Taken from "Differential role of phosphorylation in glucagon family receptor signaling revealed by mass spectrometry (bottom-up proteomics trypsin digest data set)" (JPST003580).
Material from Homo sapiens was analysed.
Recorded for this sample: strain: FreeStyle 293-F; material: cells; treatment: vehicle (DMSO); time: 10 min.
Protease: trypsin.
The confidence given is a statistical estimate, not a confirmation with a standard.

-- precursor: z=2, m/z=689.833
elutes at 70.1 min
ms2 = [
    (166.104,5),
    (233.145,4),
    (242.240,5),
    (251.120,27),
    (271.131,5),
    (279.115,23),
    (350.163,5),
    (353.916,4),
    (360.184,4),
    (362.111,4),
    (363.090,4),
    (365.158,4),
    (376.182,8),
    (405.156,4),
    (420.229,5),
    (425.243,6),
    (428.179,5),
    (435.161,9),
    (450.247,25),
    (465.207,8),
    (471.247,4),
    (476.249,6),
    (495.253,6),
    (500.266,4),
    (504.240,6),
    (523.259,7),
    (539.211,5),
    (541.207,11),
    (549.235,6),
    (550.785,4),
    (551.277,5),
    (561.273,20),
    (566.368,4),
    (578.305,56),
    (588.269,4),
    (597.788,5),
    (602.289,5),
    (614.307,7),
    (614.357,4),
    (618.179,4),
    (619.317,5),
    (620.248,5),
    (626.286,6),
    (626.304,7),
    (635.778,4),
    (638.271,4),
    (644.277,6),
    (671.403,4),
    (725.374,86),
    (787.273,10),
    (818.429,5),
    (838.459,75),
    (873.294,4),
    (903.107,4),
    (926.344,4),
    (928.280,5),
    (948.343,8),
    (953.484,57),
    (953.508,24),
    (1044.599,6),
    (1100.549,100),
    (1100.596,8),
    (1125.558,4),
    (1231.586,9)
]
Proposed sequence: FMFDLFQQFR
Probability correct: 99%
Chemical formula: C67H91N15O15S
Share of listed intensity explained: 64%
Measured neutral mass: 1377.651 Da
Order not fixed by the main ion series: Q8-R10
Peak annotations: y8 (1100.549), y5 (725.374), y6 (838.459), y7 (953.484), y4 (578.305), a2 (251.120), y3 (450.247), b2 (279.115), y4-NH3 (561.273), b4 (541.207), y9 (1231.586), int(FDLF) (523.259), y8++ (550.785)